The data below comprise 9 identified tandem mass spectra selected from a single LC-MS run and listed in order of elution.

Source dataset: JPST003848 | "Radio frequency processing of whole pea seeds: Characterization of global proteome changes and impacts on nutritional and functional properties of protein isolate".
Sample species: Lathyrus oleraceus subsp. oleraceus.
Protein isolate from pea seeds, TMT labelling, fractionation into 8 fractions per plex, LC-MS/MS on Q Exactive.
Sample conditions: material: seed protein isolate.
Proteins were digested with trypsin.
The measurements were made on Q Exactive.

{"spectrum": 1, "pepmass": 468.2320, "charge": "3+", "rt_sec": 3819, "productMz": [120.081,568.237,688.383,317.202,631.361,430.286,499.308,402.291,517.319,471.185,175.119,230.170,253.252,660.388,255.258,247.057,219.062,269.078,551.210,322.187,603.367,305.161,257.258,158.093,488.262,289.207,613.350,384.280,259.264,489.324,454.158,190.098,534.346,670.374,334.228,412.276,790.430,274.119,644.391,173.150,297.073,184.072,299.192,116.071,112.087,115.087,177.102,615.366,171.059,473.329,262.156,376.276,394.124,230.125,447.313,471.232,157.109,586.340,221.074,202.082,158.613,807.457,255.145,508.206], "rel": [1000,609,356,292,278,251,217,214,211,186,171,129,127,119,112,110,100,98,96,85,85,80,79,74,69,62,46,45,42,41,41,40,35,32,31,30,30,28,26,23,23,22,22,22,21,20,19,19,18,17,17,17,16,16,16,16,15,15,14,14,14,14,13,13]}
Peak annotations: Imm-F 120.081, y4 568.237, b5 688.383, b1 317.202, b4 631.361, b2 430.286, b3-H2O 499.308, a2 402.291, b3 517.319, y3 471.185, y1 175.119, tag ion 230.170, a5 660.388, internal PC[+45.9877] 247.057, internal PC[+45.9877]-CO 219.062, internal C[+45.9877]F-CO 269.078, y4-NH3 551.210, y2 322.187, a4 603.367, y2-NH3 305.161, y1-NH3 158.093, a1 289.207, b4-H2O 613.350, a3 489.324, y3-NH3 454.158, b5-H2O 670.374, b2-H2O 412.276, internal C[+45.9877]F 297.073, internal SN-H2O 184.072, Imm-R-NH3 112.087, internal FPC[+45.9877] 394.124, y1-H2O 157.109, internal SN 202.082
Ranked matches:
1. [+229.1629]-SISNGFPC[+45.9877]FR (0.90)
Species: Pisum sativum

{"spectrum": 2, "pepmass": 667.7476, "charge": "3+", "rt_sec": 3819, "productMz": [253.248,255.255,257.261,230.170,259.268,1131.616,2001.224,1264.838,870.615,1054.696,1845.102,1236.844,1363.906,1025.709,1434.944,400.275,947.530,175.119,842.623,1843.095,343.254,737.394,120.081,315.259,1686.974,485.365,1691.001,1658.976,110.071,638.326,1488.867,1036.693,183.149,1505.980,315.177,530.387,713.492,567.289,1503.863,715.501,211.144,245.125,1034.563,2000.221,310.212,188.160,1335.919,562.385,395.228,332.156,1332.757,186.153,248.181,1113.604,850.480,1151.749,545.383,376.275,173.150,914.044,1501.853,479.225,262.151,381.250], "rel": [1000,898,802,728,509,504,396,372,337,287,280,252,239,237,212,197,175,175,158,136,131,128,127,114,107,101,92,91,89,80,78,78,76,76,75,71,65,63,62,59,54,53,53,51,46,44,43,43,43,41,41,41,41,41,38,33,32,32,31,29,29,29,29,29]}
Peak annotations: tag ion 230.170, y11 1131.616, prec 2001.224, b8 1264.838, b4 870.615, b6 1054.696, a8 1236.844, b9 1363.906, b10 1434.944, b2 400.275, y9 947.530, y1 175.119, a4 842.623, b1 343.254, y7 737.394, Imm-F 120.081, a1 315.259, a3 485.365, y14 1658.976, y6 638.326, y12 1488.867, b6-H2O 1036.693, b11 1505.980, y5 567.289, y2-NH3 245.125, y10 1034.563, internal PIV 310.212, a9 1335.919, internal PSPI 395.228, y3-NH3 332.156, y11-H2O 1113.604, y8 850.480, b7 1151.749, y4-NH3 479.225, y2 262.151, internal PIVA 381.250
Ranked matches:
1. [+229.1629]-LGIK[+229.1629]PSPIVAAFSSR (0.99)
Elemental formula: C87[13C]8H159N21[15N]2O23; Calculated monoisotopic mass: 2000.2188 Da; Species: Pisum sativum

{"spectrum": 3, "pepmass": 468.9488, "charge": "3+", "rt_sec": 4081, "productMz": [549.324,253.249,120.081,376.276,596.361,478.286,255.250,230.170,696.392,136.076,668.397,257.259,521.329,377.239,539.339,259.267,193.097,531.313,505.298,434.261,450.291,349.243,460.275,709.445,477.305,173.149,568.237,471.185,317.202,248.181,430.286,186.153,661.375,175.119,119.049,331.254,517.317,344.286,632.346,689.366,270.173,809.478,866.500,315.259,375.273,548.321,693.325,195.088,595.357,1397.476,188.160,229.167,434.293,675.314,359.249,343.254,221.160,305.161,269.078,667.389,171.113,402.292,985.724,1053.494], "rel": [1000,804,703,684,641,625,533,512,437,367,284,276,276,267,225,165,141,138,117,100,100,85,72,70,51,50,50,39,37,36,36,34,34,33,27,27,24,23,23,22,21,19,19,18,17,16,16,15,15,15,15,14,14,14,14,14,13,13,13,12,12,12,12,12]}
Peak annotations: b3 549.324, Imm-F 120.081, y1 376.276, y3 596.361, b2 478.286, tag ion 230.170, b4 696.392, Imm-Y 136.076, a4 668.397, a3 521.329, b1 377.239, y2 539.339, b3-H2O 531.313, a2 450.291, a1 349.243, b2-H2O 460.275, y4 709.445, y2^2 270.173, b5 809.478, b6 866.500, y1-NH3 359.249, internal LG 171.113
Ranked matches:
1. [+229.1629]-FTAFLGYK[+229.1629] (0.99)
Elemental formula: C64[13C]8H107N11[15N]2O15; Calculated monoisotopic mass: 1403.8219 Da; Species: Pisum sativum

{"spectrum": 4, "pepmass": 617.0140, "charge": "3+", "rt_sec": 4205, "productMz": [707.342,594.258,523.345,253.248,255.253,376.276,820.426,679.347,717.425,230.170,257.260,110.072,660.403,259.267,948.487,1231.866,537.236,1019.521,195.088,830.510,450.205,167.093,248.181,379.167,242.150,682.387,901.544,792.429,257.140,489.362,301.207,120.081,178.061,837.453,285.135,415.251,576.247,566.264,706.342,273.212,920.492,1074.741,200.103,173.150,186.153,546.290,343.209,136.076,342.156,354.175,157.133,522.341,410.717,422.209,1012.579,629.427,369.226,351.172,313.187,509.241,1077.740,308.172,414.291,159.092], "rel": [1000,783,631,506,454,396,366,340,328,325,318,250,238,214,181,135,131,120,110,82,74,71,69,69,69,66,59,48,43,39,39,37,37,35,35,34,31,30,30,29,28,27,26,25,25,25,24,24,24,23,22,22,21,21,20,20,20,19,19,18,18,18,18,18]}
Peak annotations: b5 707.342, b4 594.258, y2 523.345, y1 376.276, b6 820.426, a5 679.347, y4 717.425, tag ion 230.170, Imm-H 110.072, y3 660.403, b7 948.487, b3 537.236, b8 1019.521, internal GH 195.088, y5 830.510, b2 450.205, internal GH-CO 167.093, b1 379.167, internal IQ 242.150, y6 901.544, a6 792.429, internal HF-CO 257.140, Imm-F 120.081, internal HF 285.135, b4-H2O 576.247, a4 566.264, a7 920.492, internal QA 200.103, internal GHF 342.156, a2 422.209, y7-NH3 1012.579, a1 351.172, internal IQA 313.187, a3 509.241, internal IGH 308.172
Ranked matches:
1. [+229.1629]-C[+45.9877]ASGIIQAIGHFK[+229.1629] (0.90)
Species: Pisum sativum

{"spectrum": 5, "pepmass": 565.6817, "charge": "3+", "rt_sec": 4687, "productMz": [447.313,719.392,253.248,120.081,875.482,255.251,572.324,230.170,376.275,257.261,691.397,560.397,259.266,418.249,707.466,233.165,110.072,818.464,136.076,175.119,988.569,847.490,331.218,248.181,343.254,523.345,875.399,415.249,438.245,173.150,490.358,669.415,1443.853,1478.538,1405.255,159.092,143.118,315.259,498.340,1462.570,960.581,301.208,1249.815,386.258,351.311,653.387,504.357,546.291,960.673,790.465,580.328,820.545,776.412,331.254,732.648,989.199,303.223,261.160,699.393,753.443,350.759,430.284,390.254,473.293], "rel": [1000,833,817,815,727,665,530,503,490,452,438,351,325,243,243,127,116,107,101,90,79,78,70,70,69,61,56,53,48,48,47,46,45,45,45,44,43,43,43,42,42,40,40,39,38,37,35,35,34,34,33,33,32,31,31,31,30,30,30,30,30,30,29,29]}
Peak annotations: y2 447.313, b5 719.392, Imm-F 120.081, b7 875.482, b4 572.324, tag ion 230.170, y1 376.275, a5 691.397, y3 560.397, b2 418.249, y4 707.466, internal LF-CO 233.165, b6 818.464, b8 988.569, a7 847.490, b1 331.218, a6 790.465, y5 820.545, a1 303.223, internal LF 261.160, y2-NH3 430.284, a2 390.254
Ranked matches:
1. [+229.1629]-TSPGFVGLFLAK[+229.1629] (0.99)
Elemental formula: C76[13C]8H133N15[15N]2O19; Calculated monoisotopic mass: 1694.0173 Da; Species: Pisum sativum

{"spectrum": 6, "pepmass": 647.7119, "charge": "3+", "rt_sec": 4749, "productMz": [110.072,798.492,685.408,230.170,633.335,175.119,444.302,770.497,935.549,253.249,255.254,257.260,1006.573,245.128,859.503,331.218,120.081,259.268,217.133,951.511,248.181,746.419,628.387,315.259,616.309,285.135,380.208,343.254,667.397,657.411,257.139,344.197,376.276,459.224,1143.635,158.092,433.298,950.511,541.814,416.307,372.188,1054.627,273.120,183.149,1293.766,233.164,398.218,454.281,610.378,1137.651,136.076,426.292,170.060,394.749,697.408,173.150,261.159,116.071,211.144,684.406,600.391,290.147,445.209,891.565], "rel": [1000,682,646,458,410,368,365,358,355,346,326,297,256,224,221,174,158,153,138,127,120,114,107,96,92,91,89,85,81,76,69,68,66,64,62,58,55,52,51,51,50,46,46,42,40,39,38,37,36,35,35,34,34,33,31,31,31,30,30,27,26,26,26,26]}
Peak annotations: Imm-H 110.072, b6 798.492, b5 685.408, tag ion 230.170, y5 633.335, y1 175.119, b2 444.302, a6 770.497, b7 935.549, y8 1006.573, internal PF 245.128, y7 859.503, b1 331.218, Imm-F 120.081, internal PF-CO 217.133, y6 746.419, b4 628.387, y5-NH3 616.309, internal HF 285.135, b5-H2O 667.397, a5 657.411, internal HF-CO 257.139, internal PFV 344.197, internal PFVD 459.224, y9 1143.635, y1-NH3 158.092, b8^2 541.814, a2 416.307, y3-NH3 372.188, y2-NH3 273.120, internal LP-CO 183.149, internal FL-CO 233.164, internal IHF 398.218, b4-H2O 610.378, b2-H2O 426.292, internal FL 261.159, internal LP 211.144, a4 600.391, y2 290.147
Ranked matches:
1. [+229.1629]-TLPSGIHFLIPFVDR (0.99)
Elemental formula: C90[13C]4H146N21[15N]O22; Calculated monoisotopic mass: 1940.1087 Da; Species: Pisum sativum

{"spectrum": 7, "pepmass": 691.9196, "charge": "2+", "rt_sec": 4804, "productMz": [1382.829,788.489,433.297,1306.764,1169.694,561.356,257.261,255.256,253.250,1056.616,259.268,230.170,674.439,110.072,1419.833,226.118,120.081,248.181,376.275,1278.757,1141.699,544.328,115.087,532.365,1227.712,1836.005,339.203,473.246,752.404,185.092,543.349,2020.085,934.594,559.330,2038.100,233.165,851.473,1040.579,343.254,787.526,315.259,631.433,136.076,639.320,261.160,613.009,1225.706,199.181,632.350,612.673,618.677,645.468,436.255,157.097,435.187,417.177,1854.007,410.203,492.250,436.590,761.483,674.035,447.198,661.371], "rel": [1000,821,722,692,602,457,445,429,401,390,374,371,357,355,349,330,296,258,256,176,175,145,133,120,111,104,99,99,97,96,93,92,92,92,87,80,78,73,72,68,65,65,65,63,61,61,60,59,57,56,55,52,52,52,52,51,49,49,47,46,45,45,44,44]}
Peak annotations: prec 1382.829, tag ion 230.170, Imm-F 120.081, y1 376.275, y3 532.365, b4 752.404, b5 851.473, y7 1040.579, b1 343.254, a1 315.259, y4 631.433, b3 639.320, b2 492.250
Ranked matches:
1. [+229.1629]-IC[+45.9877]FLVGVK[+229.1629] (0.85)
Species: Pisum sativum

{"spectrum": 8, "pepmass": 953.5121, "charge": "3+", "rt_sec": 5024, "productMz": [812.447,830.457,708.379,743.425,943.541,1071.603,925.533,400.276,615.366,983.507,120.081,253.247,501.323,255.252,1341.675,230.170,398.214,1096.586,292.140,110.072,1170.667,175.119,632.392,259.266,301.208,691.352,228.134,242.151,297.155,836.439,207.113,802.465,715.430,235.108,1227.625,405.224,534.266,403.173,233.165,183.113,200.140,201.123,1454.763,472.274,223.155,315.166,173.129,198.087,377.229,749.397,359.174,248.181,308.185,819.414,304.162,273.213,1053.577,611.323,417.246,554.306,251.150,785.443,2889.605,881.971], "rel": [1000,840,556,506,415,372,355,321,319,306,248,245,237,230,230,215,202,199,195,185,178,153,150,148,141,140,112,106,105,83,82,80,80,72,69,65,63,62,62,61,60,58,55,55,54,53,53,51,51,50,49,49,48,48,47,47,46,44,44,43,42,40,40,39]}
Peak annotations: b6-H2O 812.447, b6 830.457, y6 708.379, b5 743.425, b7 943.541, b8 1071.603, b7-H2O 925.533, b2 400.276, b4 615.366, y8 983.507, Imm-F 120.081, b3 501.323, y11 1341.675, tag ion 230.170, y9 1096.586, internal PGH 292.140, Imm-H 110.072, b9 1170.667, y1 175.119, b1 301.208, y6-NH3 691.352, internal QV 228.134, internal LQ 242.151, internal VTN-H2O 297.155, y7 836.439, internal SF-CO 207.113, a6 802.465, a5 715.430, internal SF 235.108, y10 1227.625, internal PGHI 405.224, internal PGHIE 534.266, internal VT-H2O 183.113, internal QV-CO 200.140, internal VT 201.123, y12 1454.763, internal HI-CO 223.155, internal VTN 315.166, internal VT-CO 173.129, internal LNM 359.174, y7-NH3 819.414, y2 304.162, a1 273.213, y5 611.323, y3 417.246, y4 554.306, internal HI 251.150
Ranked matches:
1. [+229.1629]-AVTNQSLQVSFLNMLFQPGHIER (0.99)
Elemental formula: C125[13C]4H205N34[15N]O36S; Calculated monoisotopic mass: 2857.5112 Da; Species: Pisum sativum

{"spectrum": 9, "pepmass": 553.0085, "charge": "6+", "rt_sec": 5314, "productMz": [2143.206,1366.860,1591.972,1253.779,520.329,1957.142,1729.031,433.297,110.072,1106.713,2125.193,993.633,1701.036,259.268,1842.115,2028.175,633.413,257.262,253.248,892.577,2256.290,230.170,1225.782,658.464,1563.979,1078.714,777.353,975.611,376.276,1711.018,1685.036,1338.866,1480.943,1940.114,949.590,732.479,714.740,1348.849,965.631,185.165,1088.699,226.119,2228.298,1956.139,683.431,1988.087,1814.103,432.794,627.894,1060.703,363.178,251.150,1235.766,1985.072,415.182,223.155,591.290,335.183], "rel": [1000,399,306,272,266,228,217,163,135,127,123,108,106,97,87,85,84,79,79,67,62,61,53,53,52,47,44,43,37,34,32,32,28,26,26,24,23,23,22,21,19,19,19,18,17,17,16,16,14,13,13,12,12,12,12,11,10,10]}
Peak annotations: b15 2143.206, b8 1366.860, b10 1591.972, b7 1253.779, y3 520.329, b13 1957.142, b11 1729.031, y2 433.297, Imm-H 110.072, b6 1106.713, b15-H2O 2125.193, b5 993.633, a11 1701.036, b12 1842.115, b14 2028.175, y4 633.413, b4 892.577, b16 2256.290, tag ion 230.170, a7 1225.782, b2 658.464, a10 1563.979, a6 1078.714, b5-H2O 975.611, y1 376.276, b11-H2O 1711.018, y11-H2O 1338.866, b13-NH3 1940.114, y5 732.479, b8-H2O 1348.849, a5 965.631, b6-H2O 1088.699, internal PQ 226.119, a16 2228.298, internal PQH 363.178, internal HI 251.150, b7-H2O 1235.766, internal IDAD 415.182, internal HI-CO 223.155, internal PQHID 591.290
Ranked matches:
1. [+229.1629]-AK[+229.1629]PHTIFLPQHIDADLILVVLSGK[+229.1629] (0.99)
Elemental formula: C147[13C]12H261N34[15N]3O38; Calculated monoisotopic mass: 3311.9942 Da